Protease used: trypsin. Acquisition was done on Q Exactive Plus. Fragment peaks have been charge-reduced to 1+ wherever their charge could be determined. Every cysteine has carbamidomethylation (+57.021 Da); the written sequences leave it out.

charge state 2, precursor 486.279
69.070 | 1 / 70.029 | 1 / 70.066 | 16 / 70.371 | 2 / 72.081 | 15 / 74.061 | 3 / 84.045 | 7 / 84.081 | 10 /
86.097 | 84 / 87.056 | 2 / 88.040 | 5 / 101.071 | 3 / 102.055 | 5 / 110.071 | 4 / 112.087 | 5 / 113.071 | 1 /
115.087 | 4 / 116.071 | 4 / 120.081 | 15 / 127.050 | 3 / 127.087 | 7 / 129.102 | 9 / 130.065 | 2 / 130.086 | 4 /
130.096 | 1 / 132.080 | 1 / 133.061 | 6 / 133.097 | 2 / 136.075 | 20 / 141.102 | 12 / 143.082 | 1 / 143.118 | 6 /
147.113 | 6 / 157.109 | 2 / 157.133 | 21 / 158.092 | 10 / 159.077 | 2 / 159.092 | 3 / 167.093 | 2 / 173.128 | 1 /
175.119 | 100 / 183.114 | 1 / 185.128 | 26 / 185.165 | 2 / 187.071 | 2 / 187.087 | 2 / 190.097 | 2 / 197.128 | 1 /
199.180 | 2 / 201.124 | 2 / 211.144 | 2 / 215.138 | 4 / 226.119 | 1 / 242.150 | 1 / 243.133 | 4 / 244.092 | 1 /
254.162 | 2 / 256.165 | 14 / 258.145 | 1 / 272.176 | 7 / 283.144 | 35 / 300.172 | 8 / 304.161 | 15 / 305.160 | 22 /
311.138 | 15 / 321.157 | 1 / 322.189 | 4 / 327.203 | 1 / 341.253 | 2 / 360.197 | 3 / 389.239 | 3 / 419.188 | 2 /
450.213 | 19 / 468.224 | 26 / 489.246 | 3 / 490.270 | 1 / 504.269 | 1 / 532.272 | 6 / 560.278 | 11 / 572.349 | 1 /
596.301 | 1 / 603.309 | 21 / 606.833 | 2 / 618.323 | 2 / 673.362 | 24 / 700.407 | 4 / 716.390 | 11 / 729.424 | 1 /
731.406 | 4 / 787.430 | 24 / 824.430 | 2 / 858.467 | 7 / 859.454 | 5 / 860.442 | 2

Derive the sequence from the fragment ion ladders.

Precursor at m/z 486.279 and 2+, hence neutral mass 970.543 Da.

y ions: C-terminus first, starting mass water plus a proton (19.018):
y1 175.119: +156.101 = R
y2 304.161: +129.042 = E
y3 419.188: +115.027 = D
y4 532.272: +113.084 = L/I
y5 603.309: +71.037 = A
y6 716.390: +113.081 = L/I
y7 787.430: +71.040 = A
y8 858.467: +71.037 = A
Delta (MH+ - last y): 113.08 = L/I

Reading the b ions from the N-terminus, with a proton (1.007) as the start:
b2 185.128: +184.121 = possibly A + L/I
b3 256.165: +71.037 = A

Calculated mass 970.545 Da; matched peptide LAALALDER. Caveat: nothing in these steps tells L from I.

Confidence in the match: 0.99
Ion assignments:
175.119: y1
304.161: y2
419.188: y3
532.272: y4
603.309: y5
716.390: y6
787.430: y7
858.467: y8
185.128: b2
256.165: b3
157.109: y1-H2O
158.092: y1-NH3
157.133: a2
115.087: int(AA-CO)
143.082: int(AA)
327.203: int(AALA)
84.045: immonium E-H2O
86.097: immonium L/I
88.040: immonium D
102.055: immonium E
112.087: immonium R-NH3